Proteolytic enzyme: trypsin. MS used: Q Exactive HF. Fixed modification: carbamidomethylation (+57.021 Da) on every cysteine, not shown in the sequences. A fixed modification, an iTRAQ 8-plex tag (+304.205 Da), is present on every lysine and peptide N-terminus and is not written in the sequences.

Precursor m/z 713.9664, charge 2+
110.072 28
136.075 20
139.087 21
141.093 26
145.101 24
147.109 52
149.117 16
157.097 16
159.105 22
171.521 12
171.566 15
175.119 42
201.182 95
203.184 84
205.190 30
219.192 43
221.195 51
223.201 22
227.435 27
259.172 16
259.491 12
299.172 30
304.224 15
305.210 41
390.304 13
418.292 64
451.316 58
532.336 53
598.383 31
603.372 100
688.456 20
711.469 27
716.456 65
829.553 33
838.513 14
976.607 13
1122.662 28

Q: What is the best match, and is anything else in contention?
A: LNAILFK
ID confidence: firm, 99%

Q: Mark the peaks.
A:
m/z 451.316: y1
m/z 598.383: y2
m/z 711.469: y3
m/z 418.292: b1
m/z 532.336: b2
m/z 603.372: b3
m/z 716.456: b4
m/z 976.607: b6
m/z 299.172: int(NAI)
m/z 305.210: intact tag

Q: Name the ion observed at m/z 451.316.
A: That peak, m/z 451.316, is y1: the last residue (K), charge 1+.

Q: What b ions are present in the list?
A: b1, b2, b3, b4 and b6.

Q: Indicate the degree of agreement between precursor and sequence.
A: The deviation from the calculated m/z of 713.9657 is +0.9 ppm.